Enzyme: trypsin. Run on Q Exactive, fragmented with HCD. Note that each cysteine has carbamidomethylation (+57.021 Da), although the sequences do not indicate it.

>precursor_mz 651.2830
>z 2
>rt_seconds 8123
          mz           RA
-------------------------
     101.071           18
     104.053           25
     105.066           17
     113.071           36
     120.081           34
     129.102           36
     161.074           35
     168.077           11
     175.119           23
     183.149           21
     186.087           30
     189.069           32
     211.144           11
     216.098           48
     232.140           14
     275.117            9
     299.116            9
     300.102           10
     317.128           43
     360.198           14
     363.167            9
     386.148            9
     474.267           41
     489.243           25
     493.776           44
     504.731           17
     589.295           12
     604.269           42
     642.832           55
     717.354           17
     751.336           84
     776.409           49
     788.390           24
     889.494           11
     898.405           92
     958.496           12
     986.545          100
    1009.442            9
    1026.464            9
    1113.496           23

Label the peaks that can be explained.
Imm-Q = 101.071, Imm-M = 104.053, Imm-F = 120.081, a2 = 161.074, y1 = 175.119, int. QG = 186.087, b2 = 189.069, int. SQ = 216.098, y2 = 232.140, y3 = 360.198, int. SQF = 363.167, b4-H2O = 386.148, y4 = 489.243, y8-H2O++ = 504.731, y5 = 604.269, y6 = 751.336, y7 = 898.405, y8-NH3 = 1009.442, y8 = 1026.464, y9 = 1113.496

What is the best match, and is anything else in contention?
GMSQFFDEQGR (0.99)

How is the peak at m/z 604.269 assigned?
You are looking at y5 at m/z 604.269, which corresponds to the last 5 residues (DEQGR), charge 1+.

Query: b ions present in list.
b2.

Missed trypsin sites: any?
No missed cleavages.